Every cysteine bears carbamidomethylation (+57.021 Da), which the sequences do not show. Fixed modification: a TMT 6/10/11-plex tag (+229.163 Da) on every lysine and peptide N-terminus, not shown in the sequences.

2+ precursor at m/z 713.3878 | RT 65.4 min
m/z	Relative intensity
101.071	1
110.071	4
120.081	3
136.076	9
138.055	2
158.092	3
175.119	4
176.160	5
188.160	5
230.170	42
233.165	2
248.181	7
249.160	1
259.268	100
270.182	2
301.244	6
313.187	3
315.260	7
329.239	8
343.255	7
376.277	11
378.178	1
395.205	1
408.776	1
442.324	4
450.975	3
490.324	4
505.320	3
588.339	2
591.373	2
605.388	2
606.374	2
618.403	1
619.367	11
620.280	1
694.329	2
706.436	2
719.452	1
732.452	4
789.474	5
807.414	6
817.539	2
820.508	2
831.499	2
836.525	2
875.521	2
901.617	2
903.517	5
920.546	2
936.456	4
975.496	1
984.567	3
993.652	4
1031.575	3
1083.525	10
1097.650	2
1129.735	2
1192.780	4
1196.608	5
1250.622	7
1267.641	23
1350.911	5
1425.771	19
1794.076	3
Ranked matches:
1) LFELGNQYGR - 0.99
Mods: only the fixed ones | Chemical formula: C62[13C]4H101N16[15N]O18 | Theoretical neutral mass: 1424.7615 Da | Mass error: -0.3 ppm | Cleavages seen: 8 of 9 | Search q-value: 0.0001 | Source protein: Transcription-repair-coupling factor (mfd, P37474) | Residues: 1121-1130 | Protein's organism: Bacillus subtilis | Order taken from the database: Y8-G9
Ions assigned: immonium Q (101.071), immonium F (120.081), immonium Y (136.076), y1-NH3 (158.092), y1 (175.119), whole tag (230.170), a1 (315.260), b1 (343.255), y3-NH3 (378.178), y3 (395.205), b2 (490.324), a3 (591.373), b3 (619.367), y5-NH3 (620.280), y6 (694.329), b4 (732.452), b5 (789.474), y7 (807.414), a6 (875.521), b6 (903.517), y8 (936.456), b7 (1031.575), y9 (1083.525), precursor (1425.771)

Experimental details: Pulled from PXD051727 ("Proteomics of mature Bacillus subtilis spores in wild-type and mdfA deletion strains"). Sample from Bacillus subtilis PY79. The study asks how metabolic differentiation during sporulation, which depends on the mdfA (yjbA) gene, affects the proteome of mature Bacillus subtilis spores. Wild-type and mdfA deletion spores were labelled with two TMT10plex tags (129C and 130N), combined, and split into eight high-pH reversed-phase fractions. Recorded for this sample: strain: PY79; material: mature spores; extract: high pH reversed-phase peptide fraction; fraction: 5. Protease for the digest: trypsin. Instrument of acquisition: Orbitrap Fusion.